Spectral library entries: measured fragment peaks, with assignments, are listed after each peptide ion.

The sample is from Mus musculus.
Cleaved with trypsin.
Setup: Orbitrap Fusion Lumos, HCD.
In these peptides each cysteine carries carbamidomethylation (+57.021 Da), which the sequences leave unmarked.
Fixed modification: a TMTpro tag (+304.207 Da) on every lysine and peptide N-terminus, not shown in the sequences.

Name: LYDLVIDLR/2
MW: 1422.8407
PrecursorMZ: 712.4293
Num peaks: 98
103.058 1
104.104 2
104.107 23
106.070 1
106.605 1
110.071 3
114.894 1
120.081 11
135.509 2
136.076 7 imm(Y)
138.055 1
142.863 2
143.119 2
148.641 2
152.280 2
152.900 2
158.092 3 y_1-NH3
158.964 5
165.466 2
169.097 3
169.134 2
172.097 2
175.119 16 y_1
178.252 3
178.260 44
183.149 3
184.073 51
194.877 2
198.076 11
200.092 4
201.124 2
210.025 3
211.144 2
229.118 3
230.170 22
240.135 3
248.193 9
267.159 16
271.176 6 y_2-NH3
288.185 4
288.189 2
288.203 100 y_2
288.222 3
305.215 13 whole tag
311.160 4
323.225 6
348.257 30
366.267 5
388.288 3
390.304 4 a_1
392.184 3 internal-YDL
403.230 5 y_3
407.854 2
414.186 4
415.192 5
418.299 21 b_1
420.242 4
441.271 2 internal-DLVI
446.234 9
449.292 3
451.320 42
451.356 3
475.322 3
533.327 3
538.352 4
540.273 10
576.836 3
581.364 3 b_2
598.389 5
599.391 12
609.373 3
625.875 3
626.369 3
651.433 3
653.216 6
676.272 3
694.285 18
694.467 2
696.389 27 b_3
709.916 3
728.466 21 y_6
732.408 3
809.474 17 b_4
817.405 2
831.471 3
843.463 4
908.544 15 b_5
998.571 3
999.569 9
1000.567 12
1006.558 8 y_8
1021.616 4
1136.654 19 b_7
1248.699 4
1249.701 5
1251.702 3
1263.713 17
1266.724 27
Reliability: confident